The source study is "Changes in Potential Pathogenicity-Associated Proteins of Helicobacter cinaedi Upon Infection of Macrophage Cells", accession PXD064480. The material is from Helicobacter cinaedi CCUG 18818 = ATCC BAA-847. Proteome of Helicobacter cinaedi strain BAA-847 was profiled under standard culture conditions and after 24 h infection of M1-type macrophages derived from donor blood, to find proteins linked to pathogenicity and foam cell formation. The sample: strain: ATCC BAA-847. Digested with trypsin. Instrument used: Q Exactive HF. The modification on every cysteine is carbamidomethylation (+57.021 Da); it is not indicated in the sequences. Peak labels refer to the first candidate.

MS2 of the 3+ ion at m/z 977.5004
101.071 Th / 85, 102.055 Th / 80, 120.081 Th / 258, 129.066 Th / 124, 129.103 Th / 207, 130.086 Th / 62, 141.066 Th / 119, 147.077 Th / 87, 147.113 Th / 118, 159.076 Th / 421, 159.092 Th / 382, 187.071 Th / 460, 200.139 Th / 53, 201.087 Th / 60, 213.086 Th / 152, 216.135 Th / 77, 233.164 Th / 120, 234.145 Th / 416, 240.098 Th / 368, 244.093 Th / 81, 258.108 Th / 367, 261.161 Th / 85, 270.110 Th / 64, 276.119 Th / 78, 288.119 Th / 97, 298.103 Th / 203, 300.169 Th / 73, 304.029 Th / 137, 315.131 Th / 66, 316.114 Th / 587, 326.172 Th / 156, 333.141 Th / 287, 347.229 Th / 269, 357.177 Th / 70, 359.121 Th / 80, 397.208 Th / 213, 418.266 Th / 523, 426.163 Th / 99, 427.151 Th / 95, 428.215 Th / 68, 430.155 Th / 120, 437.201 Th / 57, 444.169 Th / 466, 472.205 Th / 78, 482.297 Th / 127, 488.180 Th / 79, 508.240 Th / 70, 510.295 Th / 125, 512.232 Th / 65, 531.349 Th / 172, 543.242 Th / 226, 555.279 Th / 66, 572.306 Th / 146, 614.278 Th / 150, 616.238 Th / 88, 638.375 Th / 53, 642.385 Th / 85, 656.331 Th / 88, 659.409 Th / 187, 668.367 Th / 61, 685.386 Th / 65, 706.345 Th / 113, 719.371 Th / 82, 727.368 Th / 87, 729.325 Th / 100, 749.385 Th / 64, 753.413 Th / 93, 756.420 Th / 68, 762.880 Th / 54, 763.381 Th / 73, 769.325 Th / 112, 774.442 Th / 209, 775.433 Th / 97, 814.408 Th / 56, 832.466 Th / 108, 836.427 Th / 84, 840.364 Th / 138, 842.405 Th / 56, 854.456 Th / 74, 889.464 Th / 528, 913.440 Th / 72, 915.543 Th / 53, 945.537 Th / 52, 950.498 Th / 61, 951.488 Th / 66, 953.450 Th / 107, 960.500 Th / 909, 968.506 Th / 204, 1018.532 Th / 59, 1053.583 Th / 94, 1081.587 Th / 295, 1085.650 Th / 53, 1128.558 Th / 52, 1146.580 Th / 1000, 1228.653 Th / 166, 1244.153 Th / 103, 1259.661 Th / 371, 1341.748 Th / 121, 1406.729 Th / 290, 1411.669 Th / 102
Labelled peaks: 101.071 [immonium Q], 102.055 [immonium E], 120.081 [immonium F], 129.103 [y_1-H2O], 130.086 [y_1-NH3], 147.113 [y_1], 159.076 [a_2], 159.092 [immonium W], 187.071 [b_2], 201.087 [internal-AE], 213.086 [internal-PD], 216.135 [y_2-H2O], 233.164 [internal-IF-CO], 234.145 [y_2], 240.098 [internal-EQ-H2O], 244.093 [internal-DQ], 258.108 [internal-EQ], 261.161 [internal-IF], 288.119 [a_3], 298.103 [b_3-H2O], 300.169 [internal-LW], 316.114 [b_3], 326.172 [internal-PDL], 347.229 [y_3], 357.177 [internal-DQI], 359.121 [internal-DDQ], 397.208 [internal-PDLA], 418.266 [y_4], 426.163 [b_4-H2O], 428.215 [internal-DQIA], 430.155 [internal-ADDQ], 444.169 [b_4], 472.205 [internal-DDQI], 488.180 [internal-WADD], 510.295 [internal-PDLAL], 531.349 [y_5], 642.385 [y_6-NH3], 659.409 [y_6], 706.345 [b_13 2+], 756.420 [y_7-H2O], 762.880 [b_14 2+], 763.381 [b_14 2+ M+1], 774.442 [y_7], 889.464 [y_8], 953.450 [b_9], 960.500 [y_9], 1081.587 [y_19 2+], 1128.558 [y_10-H2O], 1146.580 [y_10], 1244.153 [y_22 2+], 1259.661 [y_11], 1406.729 [y_12], 1411.669 [b_13]
Possible sequences:
- N(deam)AEQPDLALKDTNIFLWADDQIALSK | 98%
Formula: C131H204N32O44 | Calculated mass: 2929.4709 Da | Error: +2.9 ppm | Backbone bonds with an ion: 18 of 25 | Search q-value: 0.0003 | Source protein: Large ribosomal subunit protein uL10 (rplJ, A0AAI8MNP3) | Neutral mass: 2929.479 Da | Order not shown by the fragments: N1-A2, P5-L7, A8-L9, K10-N13